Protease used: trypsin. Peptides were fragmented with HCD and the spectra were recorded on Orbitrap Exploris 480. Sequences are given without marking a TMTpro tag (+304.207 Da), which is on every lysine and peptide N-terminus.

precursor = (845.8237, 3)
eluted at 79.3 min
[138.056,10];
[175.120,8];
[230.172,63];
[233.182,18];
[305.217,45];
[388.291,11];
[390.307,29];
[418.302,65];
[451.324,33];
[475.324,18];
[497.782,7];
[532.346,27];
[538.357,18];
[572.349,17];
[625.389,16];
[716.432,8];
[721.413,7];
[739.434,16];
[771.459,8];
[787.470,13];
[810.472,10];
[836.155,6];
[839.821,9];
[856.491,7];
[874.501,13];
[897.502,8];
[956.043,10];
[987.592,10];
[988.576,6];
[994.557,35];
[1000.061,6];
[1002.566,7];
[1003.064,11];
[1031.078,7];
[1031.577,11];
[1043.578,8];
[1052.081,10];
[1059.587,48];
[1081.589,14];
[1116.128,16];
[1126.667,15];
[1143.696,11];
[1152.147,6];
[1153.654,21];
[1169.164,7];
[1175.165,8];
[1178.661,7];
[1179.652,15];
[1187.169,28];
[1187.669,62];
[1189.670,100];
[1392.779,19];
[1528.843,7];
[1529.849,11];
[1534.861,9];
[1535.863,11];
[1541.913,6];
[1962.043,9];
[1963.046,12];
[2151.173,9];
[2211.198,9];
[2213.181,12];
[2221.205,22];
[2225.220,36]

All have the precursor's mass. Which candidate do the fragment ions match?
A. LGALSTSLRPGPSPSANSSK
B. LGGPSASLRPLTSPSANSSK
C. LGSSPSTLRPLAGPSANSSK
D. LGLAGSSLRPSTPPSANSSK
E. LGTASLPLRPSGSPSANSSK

Option B. The b and y ion matches total 16 for A, 25 for B, 15 for C, 15 for D and 16 for E.

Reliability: high, 99%
Labelled peaks: 305.217 = cleaved tag, 390.307 = a1, 418.302 = b1, 451.324 = y1, 475.324 = b2, 497.782 = y7++, 532.346 = b3, 538.357 = y2, 572.349 = b9++, 625.389 = y3, 716.432 = b5, 739.434 = y4, 771.459 = b13++, 787.470 = b6, 810.472 = y5, 839.821 = precursor-H2O+++, 856.491 = b7-H2O, 874.501 = b7, 897.502 = y6, 956.043 = b17++, 987.592 = b8, 994.557 = y7, 1002.566 = y17++, 1003.064 = y17++ isotope, 1031.078 = y18++, 1031.577 = y18++ isotope, 1059.587 = y19++, 1081.589 = y8, 1126.667 = b9-NH3, 1143.696 = b9, 1392.779 = y11, 1541.913 = b13